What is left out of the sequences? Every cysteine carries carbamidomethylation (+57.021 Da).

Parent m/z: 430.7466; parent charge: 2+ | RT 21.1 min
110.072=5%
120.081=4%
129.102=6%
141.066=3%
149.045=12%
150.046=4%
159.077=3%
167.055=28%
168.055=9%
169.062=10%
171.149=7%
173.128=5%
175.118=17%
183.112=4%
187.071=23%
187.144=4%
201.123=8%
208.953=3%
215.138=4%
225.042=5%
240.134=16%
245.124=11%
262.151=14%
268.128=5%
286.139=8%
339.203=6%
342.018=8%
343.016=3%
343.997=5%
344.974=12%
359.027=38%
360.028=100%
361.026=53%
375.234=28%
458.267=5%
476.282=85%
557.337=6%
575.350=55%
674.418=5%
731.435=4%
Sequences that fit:
#1 EGVVTLSR, probability 99%
Molecular formula: C36H65N11O13
Mass error: +2.7 ppm
Share of listed intensity explained: 48%
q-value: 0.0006
Observed mass: 859.479 Da
Peak labels:
| m/z | ion |
|---|---|
| 159.08 | a(2) |
| 169.06 | b(2)-H2O |
| 173.13 | internal VT-CO |
| 175.12 | y(1) |
| 183.11 | internal VT-H2O |
| 187.07 | b(2) |
| 187.14 | internal TL-CO |
| 201.12 | internal VT |
| 215.14 | internal TL |
| 245.12 | y(2)-NH3 |
| 262.15 | y(2) |
| 268.13 | b(3)-H2O |
| 286.14 | b(3) |
| 375.23 | y(3) |
| 458.27 | y(4)-H2O |
| 476.28 | y(4) |
| 557.34 | y(5)-H2O |
| 575.35 | y(5) |
| 674.42 | y(6) |
| 731.44 | y(7) |

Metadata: The protein sample was treated with trypsin for digestion. Spectra from Q Exactive, fragmentation method HCD.